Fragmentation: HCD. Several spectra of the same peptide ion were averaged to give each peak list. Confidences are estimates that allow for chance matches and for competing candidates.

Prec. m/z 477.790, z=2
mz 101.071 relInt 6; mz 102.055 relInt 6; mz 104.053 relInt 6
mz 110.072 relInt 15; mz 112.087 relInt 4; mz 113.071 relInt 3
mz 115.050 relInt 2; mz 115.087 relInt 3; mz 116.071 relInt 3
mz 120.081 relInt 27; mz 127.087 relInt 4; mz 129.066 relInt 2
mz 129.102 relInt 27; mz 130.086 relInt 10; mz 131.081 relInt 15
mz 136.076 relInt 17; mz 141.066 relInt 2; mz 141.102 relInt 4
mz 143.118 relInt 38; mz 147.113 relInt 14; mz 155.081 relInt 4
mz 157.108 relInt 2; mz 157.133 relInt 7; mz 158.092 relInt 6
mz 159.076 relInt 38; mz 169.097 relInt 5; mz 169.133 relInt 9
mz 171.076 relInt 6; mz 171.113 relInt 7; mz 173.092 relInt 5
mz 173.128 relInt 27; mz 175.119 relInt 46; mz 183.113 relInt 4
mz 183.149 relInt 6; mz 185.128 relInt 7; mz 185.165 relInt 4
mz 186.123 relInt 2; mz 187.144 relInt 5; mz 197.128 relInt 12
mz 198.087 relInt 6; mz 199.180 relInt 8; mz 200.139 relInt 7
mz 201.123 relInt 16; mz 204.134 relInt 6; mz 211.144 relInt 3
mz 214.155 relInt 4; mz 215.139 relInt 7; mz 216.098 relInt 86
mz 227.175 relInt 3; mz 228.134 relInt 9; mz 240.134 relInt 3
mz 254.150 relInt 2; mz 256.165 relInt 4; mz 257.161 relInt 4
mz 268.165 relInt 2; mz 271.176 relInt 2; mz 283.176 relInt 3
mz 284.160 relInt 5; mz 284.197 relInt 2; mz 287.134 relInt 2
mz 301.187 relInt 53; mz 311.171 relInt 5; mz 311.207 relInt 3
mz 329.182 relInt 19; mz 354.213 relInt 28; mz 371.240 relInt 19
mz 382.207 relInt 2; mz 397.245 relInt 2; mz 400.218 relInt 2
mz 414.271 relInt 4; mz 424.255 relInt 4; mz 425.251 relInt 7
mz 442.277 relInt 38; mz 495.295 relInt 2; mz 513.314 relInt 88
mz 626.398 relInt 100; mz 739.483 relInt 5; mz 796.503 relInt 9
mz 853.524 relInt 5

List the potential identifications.
TGGILAAPVR (prob. 0.99)

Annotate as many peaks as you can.
imm(R-NH3)	112.087
internal GG	115.050
a2	131.081
b2-H2O	141.066
internal AP-CO	141.102
internal GI-CO	143.118
y1-H2O	157.108
internal LA-CO	157.133
y1-NH3	158.092
b2	159.076
internal AP	169.097
internal PV-CO	169.133
internal GI	171.113
y1	175.119
internal LA	185.128
internal PV	197.128
b3-H2O	198.087
internal IL-CO	199.180
b3	216.098
internal IL	227.175
internal GGI	228.134
internal AAP	240.134
internal LAA	256.165
y5++	257.161
internal APV	268.165
internal GIL	284.197
a4	301.187
b4-H2O	311.171
b4	329.182
y3-NH3	354.213
y3	371.240
b5-H2O	424.255
y4-NH3	425.251
b6-H2O	495.295
y6	626.398
y7	739.483
y8	796.503
y9	853.524

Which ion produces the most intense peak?
That peak, m/z 626.398, is y6: the last 6 residues (LAAPVR), charge 1+.